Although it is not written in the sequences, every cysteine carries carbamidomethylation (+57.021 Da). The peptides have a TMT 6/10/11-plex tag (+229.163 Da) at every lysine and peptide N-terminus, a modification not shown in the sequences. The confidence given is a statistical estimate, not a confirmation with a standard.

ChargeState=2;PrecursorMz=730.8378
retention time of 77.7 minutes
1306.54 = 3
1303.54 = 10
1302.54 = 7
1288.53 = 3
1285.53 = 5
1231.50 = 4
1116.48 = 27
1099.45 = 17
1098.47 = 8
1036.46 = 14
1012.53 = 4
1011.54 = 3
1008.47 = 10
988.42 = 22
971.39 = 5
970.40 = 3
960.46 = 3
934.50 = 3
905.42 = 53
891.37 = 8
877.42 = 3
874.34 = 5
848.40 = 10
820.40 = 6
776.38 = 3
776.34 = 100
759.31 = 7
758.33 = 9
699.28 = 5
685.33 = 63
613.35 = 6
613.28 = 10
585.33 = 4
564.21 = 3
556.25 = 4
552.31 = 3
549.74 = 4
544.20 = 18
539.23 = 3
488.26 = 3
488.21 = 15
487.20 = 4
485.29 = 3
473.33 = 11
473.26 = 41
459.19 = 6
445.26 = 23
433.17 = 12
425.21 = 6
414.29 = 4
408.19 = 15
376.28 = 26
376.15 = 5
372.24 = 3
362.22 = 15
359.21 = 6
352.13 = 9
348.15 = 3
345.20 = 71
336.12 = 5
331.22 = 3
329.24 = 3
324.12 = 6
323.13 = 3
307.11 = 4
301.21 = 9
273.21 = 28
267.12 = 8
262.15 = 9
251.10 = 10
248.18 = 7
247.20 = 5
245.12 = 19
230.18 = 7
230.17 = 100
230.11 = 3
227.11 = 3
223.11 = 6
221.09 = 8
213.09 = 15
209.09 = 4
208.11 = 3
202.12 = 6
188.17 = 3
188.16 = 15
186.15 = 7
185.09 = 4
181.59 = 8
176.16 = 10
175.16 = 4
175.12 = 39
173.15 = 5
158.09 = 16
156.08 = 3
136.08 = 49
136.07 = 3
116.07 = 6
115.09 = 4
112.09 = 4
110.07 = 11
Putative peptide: DQPDYGMYSR - 0.99
Formula: C60[13C]4H94N15[15N]O21S
Monoisotopic mass: 1459.6605 Da
Mass error: +0.4 ppm
Explained intensity: 70%
Bonds covered: 9 of 9
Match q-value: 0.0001
From protein: Dedicator of cytokinesis 2 (DOCK2, A0A4X1U8W3)
Location: 205-214
Protein's organism: Sus scrofa
Neutral mass: 1459.661 Da
Order not shown by the fragments: none
Fragment annotation: y6 = 776.34, cleaved tag = 230.17, b1 = 345.20, b4 = 685.33, b6 = 905.42, imm Y = 136.08, b2 = 473.26, y1 = 175.12, y9 = 1116.48, a2 = 445.26, y8 = 988.42, y2-NH3 = 245.12, y9-NH3 = 1099.45, y1-NH3 = 158.09, int PD = 213.09, y3-NH3 = 408.19, b7 = 1036.46, int PDYG = 433.17, b5 = 848.40, a7 = 1008.47, y5 = 613.28, int YS = 251.10, y6-H2O = 758.33, int YGM = 352.13, y2 = 262.15, y7 = 891.37, int YG = 221.09, y9-H2O = 1098.47, y6-NH3 = 759.31, a5 = 820.40, y3 = 425.21, int YS-CO = 223.11, y8-NH3 = 971.39, int DYG = 336.12, y7-NH3 = 874.34, int PDY = 376.15, int PD-CO = 185.09, imm R-NH3 = 112.09, y9-H2O(2+) = 549.74, y4 = 556.25, int PDYGM = 564.21, a6 = 877.42, y4-NH3 = 539.23, y8-H2O = 970.40

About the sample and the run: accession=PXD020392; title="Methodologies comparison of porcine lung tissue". Taxonomy: Sus scrofa domesticus. Digested with trypsin. Mass spectrometer Orbitrap Fusion Lumos, fragmentation HCD.